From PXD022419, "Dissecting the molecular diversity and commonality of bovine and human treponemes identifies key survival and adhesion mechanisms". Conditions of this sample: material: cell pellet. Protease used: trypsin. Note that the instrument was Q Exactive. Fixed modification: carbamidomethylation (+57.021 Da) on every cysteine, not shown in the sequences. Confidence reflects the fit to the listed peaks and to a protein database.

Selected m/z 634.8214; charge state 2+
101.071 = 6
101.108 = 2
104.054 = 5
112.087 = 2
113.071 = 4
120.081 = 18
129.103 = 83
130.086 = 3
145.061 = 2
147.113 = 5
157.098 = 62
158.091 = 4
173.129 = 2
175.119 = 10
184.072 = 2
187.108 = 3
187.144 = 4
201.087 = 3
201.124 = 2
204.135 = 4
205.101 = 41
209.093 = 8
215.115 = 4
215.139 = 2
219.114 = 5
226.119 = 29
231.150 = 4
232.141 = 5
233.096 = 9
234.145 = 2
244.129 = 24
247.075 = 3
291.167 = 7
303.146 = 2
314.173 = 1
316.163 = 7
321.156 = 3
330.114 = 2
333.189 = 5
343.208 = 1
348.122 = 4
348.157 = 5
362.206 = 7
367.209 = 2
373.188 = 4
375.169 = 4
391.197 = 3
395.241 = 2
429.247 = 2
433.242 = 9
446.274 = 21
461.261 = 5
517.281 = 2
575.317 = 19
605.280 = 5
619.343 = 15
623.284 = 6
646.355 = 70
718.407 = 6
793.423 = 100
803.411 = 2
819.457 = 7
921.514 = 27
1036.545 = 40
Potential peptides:
- TMDKFAELTGR (99%)
Mods: none; Backbone bonds with an ion: 9 of 10; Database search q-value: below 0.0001; Observed mass: 1267.628 Da
Peaks accounted for: 101.108 [K immonium]; 104.054 [M immonium]; 112.087 [R-NH3 immonium]; 120.081 [F immonium]; 158.091 [y1-NH3]; 175.119 [y1]; 187.144 [int(LT-CO)]; 201.087 [int(AE)]; 205.101 [a2]; 215.115 [y2-NH3]; 215.139 [int(LT)]; 219.114 [int(FA)]; 232.141 [y2]; 233.096 [b2]; 247.075 [int(MD)]; 314.173 [int(AEL)]; 316.163 [y3-NH3]; 330.114 [b3-H2O]; 333.189 [y3]; 348.122 [b3]; 348.157 [int(FAE)]; 375.169 [int(MDK)]; 391.197 [int(DKF)]; 429.247 [y4-NH3]; 446.274 [y4]; 461.261 [y8(2+)]; 575.317 [y5]; 605.280 [b5-H2O]; 623.284 [b5]; 646.355 [y6]; 793.423 [y7]; 921.514 [y8]; 1036.545 [y9]
Likely also present: VGSGFTVSVAASGK, charge 2, m/z 633.84; its peaks: 147.113 [y1]; 157.098 [b2]; 204.135 [y2]; 244.129 [b3]; 291.167 [y3]; 362.206 [y4]; 433.242 [y5]; 619.343 [y7]; 718.407 [y8]; 819.457 [y9]